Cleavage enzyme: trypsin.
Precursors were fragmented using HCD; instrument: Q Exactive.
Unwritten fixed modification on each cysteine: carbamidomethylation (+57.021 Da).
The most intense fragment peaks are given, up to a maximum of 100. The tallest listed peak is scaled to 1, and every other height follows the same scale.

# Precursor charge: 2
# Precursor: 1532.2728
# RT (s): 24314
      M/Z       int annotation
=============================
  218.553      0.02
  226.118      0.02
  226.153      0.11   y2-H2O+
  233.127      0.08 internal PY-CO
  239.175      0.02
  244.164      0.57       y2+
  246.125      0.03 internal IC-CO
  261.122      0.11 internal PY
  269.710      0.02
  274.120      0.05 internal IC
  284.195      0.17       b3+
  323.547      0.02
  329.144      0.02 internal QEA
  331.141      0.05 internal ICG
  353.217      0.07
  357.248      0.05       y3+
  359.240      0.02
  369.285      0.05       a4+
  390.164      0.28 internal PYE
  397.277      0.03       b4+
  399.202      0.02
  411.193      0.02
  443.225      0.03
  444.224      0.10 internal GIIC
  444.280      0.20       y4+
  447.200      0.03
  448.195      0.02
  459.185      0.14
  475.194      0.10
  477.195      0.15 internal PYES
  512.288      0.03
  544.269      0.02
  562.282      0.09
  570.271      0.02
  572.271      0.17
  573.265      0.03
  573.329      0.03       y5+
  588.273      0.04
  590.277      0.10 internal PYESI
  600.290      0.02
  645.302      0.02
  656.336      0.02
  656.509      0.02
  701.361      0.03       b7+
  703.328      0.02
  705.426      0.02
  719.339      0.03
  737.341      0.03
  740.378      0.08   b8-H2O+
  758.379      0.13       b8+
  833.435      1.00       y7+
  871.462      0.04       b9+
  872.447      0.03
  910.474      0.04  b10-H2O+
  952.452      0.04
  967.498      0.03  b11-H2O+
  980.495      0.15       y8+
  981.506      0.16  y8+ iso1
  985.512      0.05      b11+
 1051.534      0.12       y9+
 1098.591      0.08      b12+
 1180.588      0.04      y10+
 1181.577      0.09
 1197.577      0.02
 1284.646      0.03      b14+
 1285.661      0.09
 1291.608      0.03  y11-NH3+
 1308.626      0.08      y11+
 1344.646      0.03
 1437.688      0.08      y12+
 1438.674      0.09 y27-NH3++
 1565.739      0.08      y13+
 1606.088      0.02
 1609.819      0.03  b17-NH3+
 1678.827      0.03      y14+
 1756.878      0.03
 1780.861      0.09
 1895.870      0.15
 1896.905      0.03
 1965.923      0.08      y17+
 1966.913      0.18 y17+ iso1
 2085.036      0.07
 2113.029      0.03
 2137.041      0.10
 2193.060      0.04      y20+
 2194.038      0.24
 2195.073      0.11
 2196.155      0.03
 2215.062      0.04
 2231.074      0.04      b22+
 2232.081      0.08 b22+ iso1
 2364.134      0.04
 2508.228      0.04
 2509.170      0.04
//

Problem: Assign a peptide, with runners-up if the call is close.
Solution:
1. IGIICGSGLGGLADTLQEQEAFPYESIPK, probability 99%